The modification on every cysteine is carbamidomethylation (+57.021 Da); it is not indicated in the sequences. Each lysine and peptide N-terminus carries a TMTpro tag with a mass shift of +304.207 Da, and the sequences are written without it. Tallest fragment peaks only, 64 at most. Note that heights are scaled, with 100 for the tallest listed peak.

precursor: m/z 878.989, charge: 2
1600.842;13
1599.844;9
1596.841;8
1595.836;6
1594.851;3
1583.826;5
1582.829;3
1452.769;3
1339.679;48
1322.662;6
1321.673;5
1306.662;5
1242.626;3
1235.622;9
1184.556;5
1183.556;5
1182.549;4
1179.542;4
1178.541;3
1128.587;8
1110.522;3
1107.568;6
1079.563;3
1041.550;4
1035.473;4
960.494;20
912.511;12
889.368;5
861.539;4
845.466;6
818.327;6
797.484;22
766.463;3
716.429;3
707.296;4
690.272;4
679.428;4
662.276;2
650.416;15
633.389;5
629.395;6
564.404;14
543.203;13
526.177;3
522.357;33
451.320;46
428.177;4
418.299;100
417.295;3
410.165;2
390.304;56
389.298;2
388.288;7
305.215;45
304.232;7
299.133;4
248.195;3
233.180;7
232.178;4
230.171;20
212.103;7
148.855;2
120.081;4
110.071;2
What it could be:
1) LPNSEDFQAK - 99%
Molecular formula: C66[13C]14H127N15[15N]4O24
Calculated mass: 1755.9652 Da
Bonds covered: 9 of 9
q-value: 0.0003
Neutral mass: 1755.963 Da
Ions assigned:
ion	m/z
b1	418.299
a1	390.304
y9	1339.679
y1	451.320
intact tag	305.215
y2	522.357
y4	797.484
b6	960.494
y3	650.416
int PNSED	543.203
y5	912.511
b8	1235.622
y7	1128.587
int PN	212.103
y9-NH3	1322.662
b5	845.466
b3	629.395
b7	1107.568
y3-NH3	633.389
y9-H2O	1321.673
b9	1306.662
y6	1041.550
int PNSE	428.177
int PNS	299.133
F immonium	120.081
int PNSEDF	690.272
b4	716.429
y8	1242.626
a7	1079.563

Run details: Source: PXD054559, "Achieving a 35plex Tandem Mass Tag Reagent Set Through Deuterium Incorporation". Species of origin: Homo sapiens. Sample conditions: material: cells. Digestion enzyme: trypsin. Peptides were fragmented with HCD.